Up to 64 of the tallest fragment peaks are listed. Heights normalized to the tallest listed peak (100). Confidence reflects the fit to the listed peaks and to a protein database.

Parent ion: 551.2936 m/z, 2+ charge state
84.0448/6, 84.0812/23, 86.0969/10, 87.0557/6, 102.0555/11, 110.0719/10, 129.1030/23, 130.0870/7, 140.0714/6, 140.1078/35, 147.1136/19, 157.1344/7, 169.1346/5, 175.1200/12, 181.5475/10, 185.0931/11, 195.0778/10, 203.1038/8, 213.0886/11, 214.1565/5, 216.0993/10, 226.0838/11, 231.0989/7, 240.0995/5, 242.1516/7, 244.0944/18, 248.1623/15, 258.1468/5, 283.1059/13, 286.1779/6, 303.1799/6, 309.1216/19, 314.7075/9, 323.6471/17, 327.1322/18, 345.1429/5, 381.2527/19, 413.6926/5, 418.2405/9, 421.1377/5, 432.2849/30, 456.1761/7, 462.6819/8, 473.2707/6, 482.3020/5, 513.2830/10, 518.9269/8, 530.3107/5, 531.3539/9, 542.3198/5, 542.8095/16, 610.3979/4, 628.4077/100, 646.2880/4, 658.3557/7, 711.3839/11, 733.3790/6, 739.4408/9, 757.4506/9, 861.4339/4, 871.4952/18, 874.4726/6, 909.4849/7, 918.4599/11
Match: ETNEPVK(prop)TK
Chance of being right: 0.90
Runners-up: none
Modified residues: propionylation on K7; Molecular formula: C47H80N12O18; Mass error: +1.2 ppm; Intensity explained: 51%; Protein: X-ray repair cross-complementing protein 6 (XRCC6, P12956); Organism: Homo sapiens; Neutral mass: 1100.573 Da
Fragment assignments:
84.0448,imm E-H2O
84.0812,imm K-NH3
87.0557,imm N
102.0555,a1
129.1030,y1-H2O
130.0870,y1-NH3
147.1136,y1
203.1038,a2
213.0886,b2-H2O
231.0989,b2
248.1623,y2
314.7075,y5++
327.1322,b3-H2O
345.1429,b3
381.2527,internal PVK(prop)
432.2849,y3
456.1761,b4-H2O
482.3020,internal PVK(prop)T
531.3539,y4
610.3979,y5-H2O
628.4077,y5
739.4408,y6-H2O
757.4506,y6
871.4952,y7

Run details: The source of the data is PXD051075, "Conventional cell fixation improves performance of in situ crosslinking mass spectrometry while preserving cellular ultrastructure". Organisms in this study: Escherichia coli and Homo sapiens. Live, formaldehyde-fixed or fixed+permeabilized A549 cells labeled with 1 mM NHS ester for 30 min, Tris-quenched, formaldehyde reversed by boiling, SP3 cleanup, trypsin digest, C18 ZipTip; nanoLC C18 50 cm, Orbitrap Eclipse DDA stepped HCD. Sample details: strain: A549; material: cells; treatment: 4% formaldehyde fixation; dose: 1 mM labeling reagent; time: 30 min labeling; medium: Ham's F-12K with 10% FBS. Protease used: trypsin. Measured on Orbitrap Eclipse (HCD).